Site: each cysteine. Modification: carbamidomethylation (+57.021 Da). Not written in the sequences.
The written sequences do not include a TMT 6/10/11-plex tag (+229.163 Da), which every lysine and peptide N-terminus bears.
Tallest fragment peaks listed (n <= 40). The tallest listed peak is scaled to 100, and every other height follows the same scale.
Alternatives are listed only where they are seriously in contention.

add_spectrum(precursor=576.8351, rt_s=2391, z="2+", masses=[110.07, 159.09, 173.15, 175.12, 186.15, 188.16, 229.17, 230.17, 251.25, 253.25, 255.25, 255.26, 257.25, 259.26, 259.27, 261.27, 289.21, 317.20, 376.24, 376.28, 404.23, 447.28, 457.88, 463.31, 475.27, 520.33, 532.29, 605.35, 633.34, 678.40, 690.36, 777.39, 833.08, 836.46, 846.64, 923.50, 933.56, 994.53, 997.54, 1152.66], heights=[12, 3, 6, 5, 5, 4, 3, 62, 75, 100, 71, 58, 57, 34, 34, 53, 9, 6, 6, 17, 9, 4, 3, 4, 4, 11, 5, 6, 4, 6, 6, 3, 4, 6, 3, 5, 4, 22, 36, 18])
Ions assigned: whole tag 230.17; prec 1152.66; y1 376.28; y3 520.33; b2 404.23; a1 289.21; b1 317.20; a2 376.24; a5 605.35; y7 836.46; b6 690.36; y5 678.40; b4 532.29; y2 463.31; b5 633.34; a3 447.28; b3 475.27; b7 777.39
Peptide call: SSAGTGSK
Match confidence: probable
Molecular formula: C42[13C]8H87N11[15N]2O17; Calculated monoisotopic mass: 1151.6552 Da; Cleavages seen: 7 of 7; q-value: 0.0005; Protein: polynucleotide adenylyltransferase (MGAL_10B036428, A0A8B6CMI5)

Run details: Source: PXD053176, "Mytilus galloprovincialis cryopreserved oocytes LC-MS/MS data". The sample derives from Mytilus galloprovincialis. Recorded for this sample: material: oocytes; multiplexed conditions: seawater control, DMSO 1.5 M, ethylene glycol 1.5 M, each cryoprotectant with flash freezing or monitored slow freezing; fraction: 4. Proteins were proteolysed with trypsin. These spectra were measured on LTQ Orbitrap Elite.